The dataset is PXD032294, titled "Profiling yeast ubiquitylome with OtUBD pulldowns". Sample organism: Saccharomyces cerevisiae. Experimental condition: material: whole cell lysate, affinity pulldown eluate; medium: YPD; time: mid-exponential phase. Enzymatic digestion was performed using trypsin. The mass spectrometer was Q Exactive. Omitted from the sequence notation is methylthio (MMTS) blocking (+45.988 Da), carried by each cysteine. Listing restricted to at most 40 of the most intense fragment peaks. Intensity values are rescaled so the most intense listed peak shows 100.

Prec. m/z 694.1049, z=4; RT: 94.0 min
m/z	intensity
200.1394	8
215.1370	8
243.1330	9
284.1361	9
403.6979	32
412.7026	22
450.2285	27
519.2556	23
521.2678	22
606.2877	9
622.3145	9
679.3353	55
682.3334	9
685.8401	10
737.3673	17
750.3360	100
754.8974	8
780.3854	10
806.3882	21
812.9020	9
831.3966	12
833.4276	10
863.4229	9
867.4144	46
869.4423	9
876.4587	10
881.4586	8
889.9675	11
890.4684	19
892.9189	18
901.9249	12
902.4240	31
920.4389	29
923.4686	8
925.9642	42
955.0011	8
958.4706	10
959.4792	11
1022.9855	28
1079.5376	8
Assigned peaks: 679.3353 y7, 867.4144 y9, 925.9642 y17^2+, 403.6979 b8-18^2+, 450.2285 y4, 519.2556 b10^2+, 412.7026 b8^2+, 521.2678 y5, 806.3882 b8-18, 890.4684 b16^2+ isotope, 737.3673 b7, 889.9675 b16^2+, 833.4276 b15^2+, 780.3854 y8, 622.3145 y6, 284.1361 b5^2+, 881.4586 b16-17^2+, 923.4686 b9, 754.8974 y14^2+
Top candidate: SRHEGLGSVNLDRPFLQSTGTATSSR (near certain)
PTMs: none
Monoisotopic mass: 2772.3903 Da
Matched intensity: 53%
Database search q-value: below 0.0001
Source protein: Osmosensing histidine protein kinase SLN1 (SLN1, P39928)
Protein positions: 1048-1073
Observed mass: 2772.390 Da
Order taken from the database: S1-G5, L6-G7, L11-D12, R13-F15, T23-R26